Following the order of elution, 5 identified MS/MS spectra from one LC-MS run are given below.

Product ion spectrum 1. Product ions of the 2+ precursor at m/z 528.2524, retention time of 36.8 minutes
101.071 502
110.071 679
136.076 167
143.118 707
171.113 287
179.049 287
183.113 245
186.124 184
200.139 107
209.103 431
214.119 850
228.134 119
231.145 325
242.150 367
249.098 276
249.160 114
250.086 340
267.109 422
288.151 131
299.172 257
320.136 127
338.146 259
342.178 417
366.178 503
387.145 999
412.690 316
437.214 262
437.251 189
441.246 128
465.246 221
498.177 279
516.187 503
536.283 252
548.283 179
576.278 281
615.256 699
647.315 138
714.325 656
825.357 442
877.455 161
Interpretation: (carb)-GLQVVEHAC(cam) (prob. 99%)
Molecular formula: C43H70N14O15S
Calculated monoisotopic mass: 1054.4866 Da
Residues whose order the peaks leave open: G1-L2
Identified fragments:
m/z 101.071: imm. Q
m/z 110.071: imm. H
m/z 179.049: y1
m/z 186.124: a2
m/z 200.139: internal QV-CO
m/z 209.103: internal HA
m/z 214.119: b2
m/z 228.134: internal QV
m/z 242.150: internal LQ
m/z 249.098: internal EH-H2O
m/z 250.086: y2
m/z 267.109: internal EH
m/z 320.136: internal EHA-H2O
m/z 338.146: internal EHA
m/z 342.178: b3
m/z 366.178: internal VEH
m/z 387.145: y3
m/z 412.690: y7-H2O²⁺
m/z 437.214: internal VEHA
m/z 441.246: b4
m/z 465.246: internal VVEH
m/z 498.177: y4-H2O
m/z 516.187: y4
m/z 615.256: y5
m/z 714.325: y6
m/z 825.357: y7-NH3
m/z 877.455: b8

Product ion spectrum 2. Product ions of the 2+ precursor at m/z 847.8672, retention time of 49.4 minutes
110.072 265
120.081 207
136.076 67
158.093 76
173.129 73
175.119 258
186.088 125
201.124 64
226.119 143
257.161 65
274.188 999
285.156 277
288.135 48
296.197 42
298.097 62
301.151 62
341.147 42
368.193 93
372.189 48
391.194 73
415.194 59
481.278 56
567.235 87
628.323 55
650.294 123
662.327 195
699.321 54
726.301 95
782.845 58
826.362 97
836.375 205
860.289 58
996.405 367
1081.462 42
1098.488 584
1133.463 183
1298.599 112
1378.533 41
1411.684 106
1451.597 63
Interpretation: (carb)-SLGGGFHC(cam)WTC(cam)DVR (prob. 99%)
Molecular formula: C71H103N23O22S2
Calculated monoisotopic mass: 1693.7089 Da
Residues whose order the peaks leave open: T10-D12
Identified fragments:
m/z 110.072: imm. H
m/z 120.081: imm. F
m/z 158.093: y1-NH3
m/z 175.119: y1
m/z 226.119: b2-H2O
m/z 257.161: y2-NH3
m/z 274.188: y2
m/z 285.156: internal LGGG
m/z 288.135: internal WT
m/z 298.097: internal HC(cam)
m/z 301.151: b3
m/z 372.189: y3-NH3
m/z 415.194: b5
m/z 567.235: y8²⁺
m/z 650.294: y5
m/z 699.321: b7
m/z 726.301: y12²⁺
m/z 782.845: y13²⁺
m/z 836.375: y6
m/z 996.405: y7
m/z 1133.463: y8
m/z 1451.597: y12

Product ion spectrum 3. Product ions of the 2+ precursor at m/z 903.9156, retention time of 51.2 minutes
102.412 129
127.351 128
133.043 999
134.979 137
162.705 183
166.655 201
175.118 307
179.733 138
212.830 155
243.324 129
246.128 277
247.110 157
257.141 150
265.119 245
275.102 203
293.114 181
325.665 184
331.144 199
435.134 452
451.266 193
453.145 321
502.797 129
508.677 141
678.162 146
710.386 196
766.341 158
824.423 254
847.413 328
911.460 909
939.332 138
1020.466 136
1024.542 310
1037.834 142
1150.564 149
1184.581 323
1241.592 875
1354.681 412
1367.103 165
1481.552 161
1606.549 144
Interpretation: EYC(cam)LGC(cam)ISNTASYLR (prob. 99%)
Molecular formula: C76H119N21O26S2
Calculated monoisotopic mass: 1805.8077 Da
Residues whose order the peaks leave open: E1-Y2, T10-S12, Y13-L14
Identified fragments:
m/z 133.043: imm. C(cam)
m/z 175.118: y1
m/z 265.119: a2
m/z 275.102: b2-H2O
m/z 293.114: b2
m/z 331.144: internal C(cam)LG
m/z 435.134: b3-H2O
m/z 451.266: y3
m/z 453.145: b3
m/z 710.386: y6
m/z 824.423: y7
m/z 911.460: y8
m/z 1024.542: y9
m/z 1184.581: y10
m/z 1241.592: y11
m/z 1354.681: y12

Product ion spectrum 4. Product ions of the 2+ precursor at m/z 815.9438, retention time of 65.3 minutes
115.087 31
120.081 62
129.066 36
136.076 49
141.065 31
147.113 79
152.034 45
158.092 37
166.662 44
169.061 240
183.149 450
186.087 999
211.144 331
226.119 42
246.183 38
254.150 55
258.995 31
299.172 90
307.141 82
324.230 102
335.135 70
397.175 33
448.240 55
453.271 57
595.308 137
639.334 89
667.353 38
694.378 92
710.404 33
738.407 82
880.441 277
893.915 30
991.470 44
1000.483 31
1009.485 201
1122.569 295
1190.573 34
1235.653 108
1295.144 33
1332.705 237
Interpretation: GQLPILEGEVFDSVK (prob. 99%)
Molecular formula: C74H119N17O24
Calculated monoisotopic mass: 1629.8614 Da
Residues whose order the peaks leave open: G1-Q2, G8-E9, D12-S13
Identified fragments:
m/z 120.081: imm. F
m/z 147.113: y1
m/z 158.092: a2
m/z 169.061: b2-NH3
m/z 183.149: internal LP-CO
m/z 186.087: b2
m/z 211.144: internal LP
m/z 246.183: y2
m/z 299.172: b3
m/z 324.230: internal LPI
m/z 448.240: y4
m/z 453.271: internal PILE
m/z 595.308: y5
m/z 639.334: internal PILEGE
m/z 694.378: y6
m/z 880.441: y8
m/z 991.470: y9-H2O
m/z 1009.485: y9
m/z 1122.569: y10
m/z 1235.653: y11
m/z 1332.705: y12

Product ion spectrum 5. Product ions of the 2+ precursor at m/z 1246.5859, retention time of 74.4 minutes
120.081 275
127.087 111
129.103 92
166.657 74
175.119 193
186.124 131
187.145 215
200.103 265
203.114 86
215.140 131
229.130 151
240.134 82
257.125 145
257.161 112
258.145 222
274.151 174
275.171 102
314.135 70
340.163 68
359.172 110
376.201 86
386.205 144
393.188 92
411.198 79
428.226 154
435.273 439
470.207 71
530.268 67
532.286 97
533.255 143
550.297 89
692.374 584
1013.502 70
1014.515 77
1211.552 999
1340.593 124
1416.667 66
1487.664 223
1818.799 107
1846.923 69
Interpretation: (carb)-AQGKFVTTEFEPC(cam)FDAADFIR (prob. 85%); else AQGK(carb)FVTTEFEPC(cam)FDAADFIR (prob. 5%)
Molecular formula: C112H162N28O35S
Calculated monoisotopic mass: 2491.1478 Da
Residues whose order the peaks leave open: A1-K4, F5-V6, T7-E9, P12-D15, F19-I20
Identified fragments under the best match:
m/z 120.081: imm. F
m/z 175.119: y1
m/z 186.124: internal GK
m/z 411.198: b4-NH3
m/z 428.226: b4
m/z 435.273: y3
m/z 532.286: y4-H2O
m/z 550.297: y4
m/z 692.374: y6
m/z 1211.552: y10
m/z 1340.593: y11
m/z 1487.664: y12
m/z 1818.799: y15

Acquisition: The sample was sourced from Homo sapiens. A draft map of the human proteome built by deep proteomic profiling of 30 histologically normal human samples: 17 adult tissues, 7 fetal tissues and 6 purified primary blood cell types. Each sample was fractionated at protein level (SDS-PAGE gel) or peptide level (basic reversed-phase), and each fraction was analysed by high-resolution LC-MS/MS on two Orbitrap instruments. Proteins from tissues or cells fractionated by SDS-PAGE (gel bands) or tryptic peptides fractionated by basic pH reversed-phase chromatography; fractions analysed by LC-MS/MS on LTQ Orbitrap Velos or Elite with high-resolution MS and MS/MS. Sample details: clinical group: histologically normal; time: adult; material: kidney; extract: basic reversed-phase peptide fractionation; method: basic reversed-phase fractionation, LTQ Orbitrap Velos; fraction: 20. Fragmentation technique: HCD.